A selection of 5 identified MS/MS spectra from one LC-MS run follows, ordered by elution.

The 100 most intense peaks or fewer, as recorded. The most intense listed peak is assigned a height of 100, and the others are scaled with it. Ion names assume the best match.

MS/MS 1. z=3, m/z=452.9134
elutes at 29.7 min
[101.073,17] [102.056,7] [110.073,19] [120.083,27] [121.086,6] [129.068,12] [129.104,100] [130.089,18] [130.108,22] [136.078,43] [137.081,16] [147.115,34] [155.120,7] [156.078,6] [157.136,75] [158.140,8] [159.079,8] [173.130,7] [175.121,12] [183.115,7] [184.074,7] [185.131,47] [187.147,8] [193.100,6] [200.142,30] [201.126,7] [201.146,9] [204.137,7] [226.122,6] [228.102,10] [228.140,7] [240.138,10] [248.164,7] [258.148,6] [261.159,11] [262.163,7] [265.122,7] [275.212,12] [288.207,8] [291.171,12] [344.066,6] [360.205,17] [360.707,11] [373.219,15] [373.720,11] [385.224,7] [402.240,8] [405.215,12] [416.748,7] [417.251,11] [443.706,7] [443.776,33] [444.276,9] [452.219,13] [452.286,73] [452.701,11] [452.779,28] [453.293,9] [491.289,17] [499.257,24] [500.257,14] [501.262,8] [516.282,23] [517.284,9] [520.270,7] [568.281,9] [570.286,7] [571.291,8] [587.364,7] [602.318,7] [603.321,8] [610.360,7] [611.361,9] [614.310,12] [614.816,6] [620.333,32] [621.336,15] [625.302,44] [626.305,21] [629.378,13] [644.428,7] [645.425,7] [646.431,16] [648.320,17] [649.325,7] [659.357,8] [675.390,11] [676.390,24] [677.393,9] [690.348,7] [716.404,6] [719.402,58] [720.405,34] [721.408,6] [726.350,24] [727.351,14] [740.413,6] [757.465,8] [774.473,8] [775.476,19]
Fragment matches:
* 129.104 = y1-18
* 130.089 = y1-17
* 130.108 = y1-18 M+1
* 136.078 = Imm-Y
* 147.115 = y1
* 204.137 = y2
* 291.171 = y3
* 385.224 = b8-18(2+)
* 402.240 = b4
* 405.215 = y4
* 499.257 = b5-17
* 500.257 = b5-17 M+1
* 501.262 = b5-17 M+2
* 516.282 = b5
* 517.284 = b5 M+1
* 568.281 = y5
* 611.361 = b6-18
* 625.302 = y6
* 626.305 = y6 M+1
* 726.350 = y7
* 727.351 = y7 M+1
Shortlist:
1) KSSVNITGYNSGK with an M+2 precursor 0.99

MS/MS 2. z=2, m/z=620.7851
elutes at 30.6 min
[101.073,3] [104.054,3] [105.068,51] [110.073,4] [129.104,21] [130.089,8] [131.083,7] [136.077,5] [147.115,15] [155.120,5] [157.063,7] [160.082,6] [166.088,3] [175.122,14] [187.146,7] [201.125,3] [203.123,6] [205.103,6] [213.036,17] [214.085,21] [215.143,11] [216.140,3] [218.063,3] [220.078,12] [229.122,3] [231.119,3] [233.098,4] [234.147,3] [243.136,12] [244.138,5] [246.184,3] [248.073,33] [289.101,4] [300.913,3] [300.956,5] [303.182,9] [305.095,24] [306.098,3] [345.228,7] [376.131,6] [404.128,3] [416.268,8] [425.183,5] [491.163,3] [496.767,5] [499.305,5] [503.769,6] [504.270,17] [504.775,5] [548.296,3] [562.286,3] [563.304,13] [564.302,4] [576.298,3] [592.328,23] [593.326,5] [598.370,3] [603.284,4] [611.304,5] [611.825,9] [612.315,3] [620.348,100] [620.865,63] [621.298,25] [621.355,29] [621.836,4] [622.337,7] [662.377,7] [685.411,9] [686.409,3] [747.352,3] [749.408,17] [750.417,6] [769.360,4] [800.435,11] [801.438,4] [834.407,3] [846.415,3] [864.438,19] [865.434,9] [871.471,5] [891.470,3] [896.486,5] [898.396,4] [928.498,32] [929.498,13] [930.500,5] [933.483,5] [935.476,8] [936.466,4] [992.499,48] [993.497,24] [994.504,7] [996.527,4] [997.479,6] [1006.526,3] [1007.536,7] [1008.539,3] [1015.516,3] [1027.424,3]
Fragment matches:
* 101.073 = Imm-Q
* 104.054 = Imm-M
* 175.122 = y1
* 220.078 = a2
* 248.073 = b2
* 289.101 = internal C[Carbamidomethyl]GA
* 303.182 = y2
* 305.095 = b3
* 306.098 = b3 M+1
* 376.131 = b4
* 404.128 = internal C[Carbamidomethyl]GAD
* 416.268 = y3
* 491.163 = b5
* 499.305 = y4-64
* 563.304 = y4
* 564.302 = y4 M+1
* 662.377 = y5
* 685.411 = y6-64
* 686.409 = y6-64 M+1
* 749.408 = y6
* 750.417 = y6 M+1
* 800.435 = y7-64
* 801.438 = y7-64 M+1
* 864.438 = y7
* 865.434 = y7 M+1
* 871.471 = y8-64
* 928.498 = y9-64
* 929.498 = y9-64 M+1
* 930.500 = y9-64 M+2
* 935.476 = y8
* 992.499 = y9
* 993.497 = y9 M+1
* 994.504 = y9 M+2
Shortlist:
1) SC[Carbamidomethyl]GADSVM[Oxidation]IQR with an M+1 precursor 0.99

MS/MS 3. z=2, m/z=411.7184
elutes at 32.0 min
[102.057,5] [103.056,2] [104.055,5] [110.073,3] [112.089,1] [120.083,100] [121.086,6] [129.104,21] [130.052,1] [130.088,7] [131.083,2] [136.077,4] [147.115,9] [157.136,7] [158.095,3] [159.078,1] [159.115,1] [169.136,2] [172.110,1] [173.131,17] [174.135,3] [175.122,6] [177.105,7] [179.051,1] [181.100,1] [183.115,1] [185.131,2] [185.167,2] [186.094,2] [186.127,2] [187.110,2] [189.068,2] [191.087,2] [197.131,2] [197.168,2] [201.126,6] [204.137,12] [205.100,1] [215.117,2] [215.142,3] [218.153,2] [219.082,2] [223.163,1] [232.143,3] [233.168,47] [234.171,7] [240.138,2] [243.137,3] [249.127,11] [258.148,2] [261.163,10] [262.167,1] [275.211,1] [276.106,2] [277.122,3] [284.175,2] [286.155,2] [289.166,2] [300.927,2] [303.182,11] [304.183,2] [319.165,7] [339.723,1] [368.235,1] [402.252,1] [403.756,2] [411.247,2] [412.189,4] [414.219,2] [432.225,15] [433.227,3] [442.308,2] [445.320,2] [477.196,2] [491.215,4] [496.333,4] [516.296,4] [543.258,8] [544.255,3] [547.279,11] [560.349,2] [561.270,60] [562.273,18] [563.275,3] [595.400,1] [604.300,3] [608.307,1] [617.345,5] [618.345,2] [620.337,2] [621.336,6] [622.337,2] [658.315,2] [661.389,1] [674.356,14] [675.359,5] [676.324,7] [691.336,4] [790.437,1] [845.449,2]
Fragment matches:
* 102.057 = Imm-E
* 112.089 = Imm-R-17
* 120.083 = Imm-F
* 121.086 = Imm-F M+1
* 158.095 = y1-17
* 175.122 = y1
* 215.117 = y2-17
* 215.142 = internal LE-28
* 232.143 = y2
* 233.168 = a2
* 234.171 = a2 M+1
* 243.137 = internal LE
* 261.163 = b2
* 262.167 = b2 M+1
* 286.155 = y3-17
* 303.182 = y3
* 304.183 = y3 M+1
* 414.219 = y4-18
* 432.225 = y4
* 433.227 = y4 M+1
* 543.258 = y5-18
* 561.270 = y5
* 562.273 = y5 M+1
* 563.275 = y5 M+2
* 674.356 = y6
* 675.359 = y6 M+1
Shortlist:
1) FLEEAGR with an M+1 precursor 0.99

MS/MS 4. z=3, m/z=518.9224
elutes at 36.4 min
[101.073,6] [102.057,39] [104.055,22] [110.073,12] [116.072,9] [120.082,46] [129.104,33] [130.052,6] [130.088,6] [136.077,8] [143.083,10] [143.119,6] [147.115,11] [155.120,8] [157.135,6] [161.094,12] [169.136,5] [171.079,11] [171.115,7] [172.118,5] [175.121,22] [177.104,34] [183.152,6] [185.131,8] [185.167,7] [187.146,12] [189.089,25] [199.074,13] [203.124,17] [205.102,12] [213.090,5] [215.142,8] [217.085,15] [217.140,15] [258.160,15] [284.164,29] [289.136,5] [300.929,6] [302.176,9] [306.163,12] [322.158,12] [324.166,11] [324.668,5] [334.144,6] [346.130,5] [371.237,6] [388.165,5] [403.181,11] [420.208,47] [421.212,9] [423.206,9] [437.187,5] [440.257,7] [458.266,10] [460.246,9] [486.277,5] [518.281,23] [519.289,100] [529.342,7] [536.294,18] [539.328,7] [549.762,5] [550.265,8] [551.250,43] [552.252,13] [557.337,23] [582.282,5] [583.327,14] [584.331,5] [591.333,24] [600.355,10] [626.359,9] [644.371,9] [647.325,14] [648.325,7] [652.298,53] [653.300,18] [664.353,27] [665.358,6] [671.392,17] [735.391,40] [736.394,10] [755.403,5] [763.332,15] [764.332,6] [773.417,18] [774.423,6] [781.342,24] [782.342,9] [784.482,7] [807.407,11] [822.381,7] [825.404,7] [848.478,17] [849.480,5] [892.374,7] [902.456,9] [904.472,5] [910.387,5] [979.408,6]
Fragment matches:
* 102.057 = Imm-E
* 104.055 = Imm-M
* 175.121 = y1
* 289.136 = y2-17
* 306.163 = y2
* 346.130 = internal SEE
* 371.237 = b3
* 403.181 = y3-17
* 420.208 = y3
* 421.212 = y3 M+1
* 440.257 = b4-18
* 458.266 = b4
* 529.342 = a5
* 539.328 = b5-18
* 551.250 = y4
* 552.252 = y4 M+1
* 557.337 = b5
* 626.359 = b6-18
* 644.371 = b6
* 652.298 = y5
* 653.300 = y5 M+1
* 755.403 = b7-18
* 763.332 = y6-18
* 764.332 = y6-18 M+1
* 773.417 = b7
* 774.423 = b7 M+1
* 781.342 = y6
* 782.342 = y6 M+1
* 892.374 = y7-18
* 902.456 = b8
* 910.387 = y7
* 979.408 = y8-18
Shortlist:
1) KIESVSEETMNMR with an M+1 precursor 0.99

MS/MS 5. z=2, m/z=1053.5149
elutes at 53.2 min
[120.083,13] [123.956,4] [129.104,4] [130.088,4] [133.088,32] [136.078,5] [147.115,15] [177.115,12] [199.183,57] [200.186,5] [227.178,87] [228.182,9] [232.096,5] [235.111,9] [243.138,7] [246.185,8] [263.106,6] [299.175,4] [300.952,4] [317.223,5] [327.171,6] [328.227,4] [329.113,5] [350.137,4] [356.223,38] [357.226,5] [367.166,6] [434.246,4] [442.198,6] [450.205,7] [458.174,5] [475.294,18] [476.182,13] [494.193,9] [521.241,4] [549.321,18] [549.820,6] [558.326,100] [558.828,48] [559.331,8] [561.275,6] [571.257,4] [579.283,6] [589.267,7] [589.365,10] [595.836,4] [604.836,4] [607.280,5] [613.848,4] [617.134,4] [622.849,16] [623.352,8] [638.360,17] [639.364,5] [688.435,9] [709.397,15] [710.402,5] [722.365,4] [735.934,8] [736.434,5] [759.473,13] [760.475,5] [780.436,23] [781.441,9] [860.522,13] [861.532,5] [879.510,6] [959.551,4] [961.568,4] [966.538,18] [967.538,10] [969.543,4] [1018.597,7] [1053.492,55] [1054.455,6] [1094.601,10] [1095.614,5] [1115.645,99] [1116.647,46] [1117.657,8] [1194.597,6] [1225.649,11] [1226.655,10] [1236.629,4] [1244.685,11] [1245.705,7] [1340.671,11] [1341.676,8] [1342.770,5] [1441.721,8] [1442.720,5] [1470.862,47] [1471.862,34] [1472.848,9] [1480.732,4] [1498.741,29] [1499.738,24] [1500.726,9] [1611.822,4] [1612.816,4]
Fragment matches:
* 120.083 = Imm-F
* 129.104 = y1-18
* 130.088 = y1-17
* 136.078 = Imm-Y
* 147.115 = y1
* 232.096 = internal SGS
* 235.111 = a2
* 246.185 = y2
* 263.106 = b2
* 317.223 = y3
* 350.137 = b3
* 475.294 = y5
* 476.182 = b5-18
* 494.193 = b5
* 579.283 = a6
* 589.267 = b6-18
* 607.280 = b6
* 638.360 = y6
* 639.364 = y6 M+1
* 709.397 = y7
* 710.402 = y7 M+1
* 780.436 = y8
* 781.441 = y8 M+1
* 879.510 = y9
* 966.538 = y10
* 967.538 = y10 M+1
* 1094.601 = y11
* 1095.614 = y11 M+1
* 1225.649 = y12
* 1226.655 = y12 M+1
* 1340.671 = y13
* 1341.676 = y13 M+1
* 1441.721 = y14
* 1442.720 = y14 M+1
* 1480.732 = y15-18
* 1498.741 = y15
* 1499.738 = y15 M+1
* 1611.822 = y16
* 1612.816 = y16 M+1
Shortlist:
1) FDSGSIGTDMQSVAAYGTAVK with an M+1 precursor 0.99

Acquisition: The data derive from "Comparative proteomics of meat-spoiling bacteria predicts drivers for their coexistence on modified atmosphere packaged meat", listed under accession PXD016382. Sample conditions: material: bacterial cells; medium: meat simulation medium; time: exponential growth phase. Proteins were cut into peptides with trypsin. Acquisition details: instrument Q Exactive HF-X, fragmentation HCD.